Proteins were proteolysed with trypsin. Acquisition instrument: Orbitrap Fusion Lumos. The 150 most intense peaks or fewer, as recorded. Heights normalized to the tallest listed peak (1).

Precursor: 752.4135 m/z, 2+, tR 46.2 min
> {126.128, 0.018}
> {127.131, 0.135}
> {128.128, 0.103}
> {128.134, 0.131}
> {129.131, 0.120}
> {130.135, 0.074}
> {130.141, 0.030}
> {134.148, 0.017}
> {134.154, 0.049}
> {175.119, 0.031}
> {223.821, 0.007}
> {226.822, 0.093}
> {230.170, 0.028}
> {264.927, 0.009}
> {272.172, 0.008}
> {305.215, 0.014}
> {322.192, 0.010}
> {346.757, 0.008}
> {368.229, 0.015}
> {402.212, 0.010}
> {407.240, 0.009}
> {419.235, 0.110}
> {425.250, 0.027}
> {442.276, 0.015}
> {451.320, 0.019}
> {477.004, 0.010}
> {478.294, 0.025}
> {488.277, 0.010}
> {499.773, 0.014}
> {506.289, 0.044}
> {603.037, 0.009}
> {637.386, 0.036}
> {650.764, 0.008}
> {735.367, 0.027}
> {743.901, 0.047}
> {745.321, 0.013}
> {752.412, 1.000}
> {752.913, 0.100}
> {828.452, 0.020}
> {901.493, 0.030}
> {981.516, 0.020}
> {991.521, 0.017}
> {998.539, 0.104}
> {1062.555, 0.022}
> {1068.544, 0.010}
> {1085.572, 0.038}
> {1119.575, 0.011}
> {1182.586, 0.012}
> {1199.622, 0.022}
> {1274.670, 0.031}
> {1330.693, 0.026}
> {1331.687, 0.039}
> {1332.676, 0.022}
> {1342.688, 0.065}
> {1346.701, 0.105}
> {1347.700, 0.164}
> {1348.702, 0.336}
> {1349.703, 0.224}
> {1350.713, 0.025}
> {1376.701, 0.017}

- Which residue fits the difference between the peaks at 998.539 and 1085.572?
  A residue mass of 87.032, that of serine (S), matches the observed gap of 87.033.

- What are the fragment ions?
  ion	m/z
y1	175.12
y4	442.28
y8	901.49
y9	998.54
y9 2+	499.77
y10	1085.57
b2	506.29
b5	828.45
b6	991.52
b7	1062.56
b8	1119.58
y3-NH3	368.23
y4-NH3	425.25
y9-NH3	981.52
y10-NH3	1068.54
b2-H2O	488.28
a2	478.29
parent-NH3 2+	743.90
parent 2+	752.41
whole tag	305.22
reporter ion	126.13
reporter ion	127.13
reporter ion	128.13
reporter ion	128.13
reporter ion	129.13
reporter ion	130.14
reporter ion	130.14
reporter ion	134.15
reporter ion	134.15
parent 2+ isotope	752.91

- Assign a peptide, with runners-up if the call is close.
  #1 [TMTpro]-NSPPQYAGPIR - 99%